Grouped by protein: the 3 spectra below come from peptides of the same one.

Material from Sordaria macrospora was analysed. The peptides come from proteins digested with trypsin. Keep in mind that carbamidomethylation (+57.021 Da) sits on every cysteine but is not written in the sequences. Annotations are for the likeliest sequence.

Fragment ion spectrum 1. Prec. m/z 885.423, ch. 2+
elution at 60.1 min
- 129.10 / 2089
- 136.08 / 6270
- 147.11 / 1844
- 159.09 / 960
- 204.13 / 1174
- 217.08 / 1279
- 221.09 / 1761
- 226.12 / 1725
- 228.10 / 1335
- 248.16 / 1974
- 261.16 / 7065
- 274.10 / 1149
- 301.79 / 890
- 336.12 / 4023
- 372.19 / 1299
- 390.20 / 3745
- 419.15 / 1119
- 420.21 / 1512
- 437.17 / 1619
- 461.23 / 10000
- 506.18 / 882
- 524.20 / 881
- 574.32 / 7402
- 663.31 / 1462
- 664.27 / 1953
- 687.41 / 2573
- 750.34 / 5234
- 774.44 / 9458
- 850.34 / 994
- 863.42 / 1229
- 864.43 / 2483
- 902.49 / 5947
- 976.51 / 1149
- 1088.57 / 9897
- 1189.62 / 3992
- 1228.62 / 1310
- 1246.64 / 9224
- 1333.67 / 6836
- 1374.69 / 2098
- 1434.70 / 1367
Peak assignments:
147.11  y1 +K
204.13  y2 +G
261.16  y3 +G
390.20  y4 +E
461.23  y5 +A
574.32  y6 +I
687.41  y7 +I
774.44  y8 +S
902.49  y9 +Q
1088.57  y10 +W
1189.62  y11 +T
1246.64  y12 +G
1333.67  y13 +S
221.09  b2 +YG
336.12  b3 +D
437.17  b4 +T
524.20  b5 +S
129.10  y1-H2O
372.19  y4-H2O
1228.62  y12-H2O
419.15  b4-H2O
506.18  b5-H2O
850.34  b8-H2O
217.08  int. DT
274.10  int. GDT
136.08  Imm-Y
159.09  Imm-W
Likeliest peptide: YGDTSGTWQSIIAEGGK
ID confidence: high

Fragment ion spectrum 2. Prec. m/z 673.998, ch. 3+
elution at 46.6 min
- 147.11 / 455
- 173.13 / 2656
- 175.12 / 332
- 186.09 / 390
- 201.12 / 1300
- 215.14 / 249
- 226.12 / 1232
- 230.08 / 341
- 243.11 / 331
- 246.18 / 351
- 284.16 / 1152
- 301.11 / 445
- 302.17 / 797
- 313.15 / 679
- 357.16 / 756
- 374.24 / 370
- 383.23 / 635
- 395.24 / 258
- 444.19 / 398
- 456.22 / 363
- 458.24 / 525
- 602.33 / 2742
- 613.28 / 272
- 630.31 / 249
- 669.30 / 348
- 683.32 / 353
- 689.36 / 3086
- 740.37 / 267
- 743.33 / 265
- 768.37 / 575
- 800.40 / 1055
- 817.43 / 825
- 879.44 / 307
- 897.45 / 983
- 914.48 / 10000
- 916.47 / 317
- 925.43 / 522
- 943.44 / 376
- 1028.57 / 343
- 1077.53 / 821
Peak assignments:
147.11  y1 +K
246.18  y2 +V
374.24  y3 +Q
602.33  y5 +PM
689.36  y6 +S
817.43  y7 +Q
914.48  y8 +P
1077.53  y9 +Y
201.12  b2 +SL
302.17  b3 +T
630.31  b6 +VND
943.44  b10
800.40  y7-NH3
897.45  y8-NH3
284.16  b3-H2O
383.23  b4-H2O
613.28  b6-NH3
925.43  b10-H2O
173.13  a2
186.09  int. GQ
215.14  int. LT
226.12  int. PQ
230.08  int. ND
243.11  int. GGQ
301.11  int. NDA
313.15  int. PQS
357.16  int. PMQ
444.19  int. QSPM
456.22  int. PMQV
669.30  int. PQSPMQ
Likeliest peptide: SLTVNDAGGQYPQSPMQVK
ID confidence: high

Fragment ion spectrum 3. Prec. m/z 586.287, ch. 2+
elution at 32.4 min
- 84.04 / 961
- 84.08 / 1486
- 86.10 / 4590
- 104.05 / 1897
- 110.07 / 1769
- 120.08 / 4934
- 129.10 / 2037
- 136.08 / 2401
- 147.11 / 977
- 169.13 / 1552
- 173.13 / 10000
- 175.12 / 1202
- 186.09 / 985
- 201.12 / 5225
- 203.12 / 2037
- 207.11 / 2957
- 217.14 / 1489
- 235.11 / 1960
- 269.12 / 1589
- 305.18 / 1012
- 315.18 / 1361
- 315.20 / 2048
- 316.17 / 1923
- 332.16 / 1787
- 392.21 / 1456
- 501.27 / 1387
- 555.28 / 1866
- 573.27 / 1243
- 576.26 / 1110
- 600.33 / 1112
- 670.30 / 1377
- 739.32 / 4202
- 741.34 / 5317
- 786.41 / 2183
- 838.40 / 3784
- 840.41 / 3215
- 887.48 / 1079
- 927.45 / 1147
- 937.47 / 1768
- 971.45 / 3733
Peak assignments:
147.11  y1 +K
305.18  y3 +TG
392.21  y4 +S
555.28  y5 +Y
670.30  y6 +D
741.34  y7 +A
840.41  y8 +V
971.45  y9 +M
201.12  b2 +SI
332.16  b3 +M
129.10  y1-H2O
173.13  a2
84.08  Imm-K-NH3
86.10  Imm-L/I
104.05  Imm-M
136.08  Imm-Y
Likeliest peptide: SIMVADYSTGK
ID confidence: high

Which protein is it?
Crh-like protein (SMACR_04613, A0A8S9A3L7).

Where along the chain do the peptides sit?
SLTVNDAGGQYPQSPMQVK (184-202), SIMVADYSTGK (238-248), YGDTSGTWQSIIAEGGK (252-268).

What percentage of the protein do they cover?
In residues: 47 of 372, or 13%.